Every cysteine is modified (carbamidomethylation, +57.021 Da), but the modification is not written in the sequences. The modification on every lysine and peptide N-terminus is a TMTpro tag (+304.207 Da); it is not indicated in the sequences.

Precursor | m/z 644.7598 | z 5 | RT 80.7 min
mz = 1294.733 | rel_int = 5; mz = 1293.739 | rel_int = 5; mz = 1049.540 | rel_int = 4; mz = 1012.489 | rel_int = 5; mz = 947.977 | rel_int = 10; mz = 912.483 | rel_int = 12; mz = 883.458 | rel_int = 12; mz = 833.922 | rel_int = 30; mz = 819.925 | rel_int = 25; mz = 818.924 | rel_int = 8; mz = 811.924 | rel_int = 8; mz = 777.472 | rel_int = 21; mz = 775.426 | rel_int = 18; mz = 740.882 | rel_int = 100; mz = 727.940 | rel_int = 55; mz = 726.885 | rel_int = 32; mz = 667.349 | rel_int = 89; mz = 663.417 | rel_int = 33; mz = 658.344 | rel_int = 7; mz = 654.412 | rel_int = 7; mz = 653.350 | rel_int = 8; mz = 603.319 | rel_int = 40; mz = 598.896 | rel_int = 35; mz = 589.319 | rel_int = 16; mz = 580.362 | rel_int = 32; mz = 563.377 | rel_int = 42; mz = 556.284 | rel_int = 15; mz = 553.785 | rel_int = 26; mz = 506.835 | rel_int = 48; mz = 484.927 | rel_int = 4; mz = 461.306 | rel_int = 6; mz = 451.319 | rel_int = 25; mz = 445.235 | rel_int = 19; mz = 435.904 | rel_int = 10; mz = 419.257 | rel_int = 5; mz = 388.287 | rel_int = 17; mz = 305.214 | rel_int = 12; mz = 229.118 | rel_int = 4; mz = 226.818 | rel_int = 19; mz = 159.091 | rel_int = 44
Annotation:
m/z 451.319: y_1+
m/z 580.362: y_2+
m/z 506.835: y_3++
m/z 563.377: y_4++
m/z 598.896: y_5++
m/z 663.417: y_6++
m/z 727.940: y_7++
m/z 777.472: y_8++
m/z 419.257: b_1+
m/z 775.426: b_4+
m/z 912.483: b_5+
m/z 1049.540: b_6+
m/z 553.785: b_7++
m/z 603.319: b_8++
m/z 667.349: b_9++
m/z 445.235: b_9+++
m/z 740.882: b_10++
m/z 833.922: b_11++
m/z 556.284: b_11+++
m/z 883.458: b_12++
m/z 947.977: b_13++
m/z 654.412: y_6-H2O++
m/z 658.344: b_9-H2O++
m/z 229.118: internal VE
m/z 159.091: imm(W)
m/z 305.214: cleaved tag
ID: NIQDHHGVQFWVEEALKEK (0.99)
Formula: C128[13C]21H230N32[15N]6O40; Precursor mass error: -1.0 ppm; Matched intensity: 82%; Backbone bonds with an ion: 16 of 18; Protein match: Glutathione S-transferase family protein (gst, Q6MIC7); Position in protein: 198-216; Neutral mass: 3218.763 Da

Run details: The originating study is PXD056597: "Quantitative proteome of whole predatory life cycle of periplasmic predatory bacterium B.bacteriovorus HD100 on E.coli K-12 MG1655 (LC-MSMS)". Sample from Bdellovibrio bacteriovorus HD100. Experimental condition: strain: HD100 and K-12 MG1655; material: cell pellet; genotype: wild type; medium: Ca/HEPES buffer. Proteolysis was carried out with trypsin. Spectra were acquired on Orbitrap Fusion Lumos.